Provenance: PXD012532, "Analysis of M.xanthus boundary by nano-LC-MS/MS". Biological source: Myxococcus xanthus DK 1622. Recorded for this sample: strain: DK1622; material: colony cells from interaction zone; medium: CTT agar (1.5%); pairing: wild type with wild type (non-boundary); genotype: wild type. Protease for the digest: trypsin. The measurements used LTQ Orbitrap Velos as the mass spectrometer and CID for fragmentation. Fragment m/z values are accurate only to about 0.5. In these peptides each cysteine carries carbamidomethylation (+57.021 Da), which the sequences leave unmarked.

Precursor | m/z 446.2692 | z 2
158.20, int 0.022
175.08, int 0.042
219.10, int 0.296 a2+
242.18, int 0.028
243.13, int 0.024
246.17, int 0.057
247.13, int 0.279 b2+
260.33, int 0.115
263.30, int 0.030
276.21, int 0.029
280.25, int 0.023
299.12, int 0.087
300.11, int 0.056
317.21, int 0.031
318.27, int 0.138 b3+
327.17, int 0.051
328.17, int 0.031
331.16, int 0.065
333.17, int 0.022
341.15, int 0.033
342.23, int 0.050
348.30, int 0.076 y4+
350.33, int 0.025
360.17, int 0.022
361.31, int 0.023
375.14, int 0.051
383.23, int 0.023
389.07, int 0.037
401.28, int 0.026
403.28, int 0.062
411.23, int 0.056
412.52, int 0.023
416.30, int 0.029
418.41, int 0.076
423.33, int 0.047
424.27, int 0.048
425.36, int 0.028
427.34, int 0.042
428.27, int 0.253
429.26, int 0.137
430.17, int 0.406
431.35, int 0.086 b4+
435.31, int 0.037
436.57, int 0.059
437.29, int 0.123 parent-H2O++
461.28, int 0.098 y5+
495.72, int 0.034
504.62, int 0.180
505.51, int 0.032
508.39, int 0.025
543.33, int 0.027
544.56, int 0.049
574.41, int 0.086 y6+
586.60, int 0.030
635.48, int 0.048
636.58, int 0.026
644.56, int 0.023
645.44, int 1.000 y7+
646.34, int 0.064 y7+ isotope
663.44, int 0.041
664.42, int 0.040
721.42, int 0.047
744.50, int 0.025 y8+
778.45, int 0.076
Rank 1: FVAILGGSK
Reliability: near certain
Formula: C42H70N10O11 | Explained intensity: 43% | Bonds covered: 5 of 8 | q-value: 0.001 | Protein match: Phosphoglycerate kinase (pgk, Q1D8J0) | Protein's organism: Myxococcus xanthus | Measured neutral mass: 890.524 Da | Cleavage: one end was not made by the enzyme | Residues the ladder does not order: G6-K9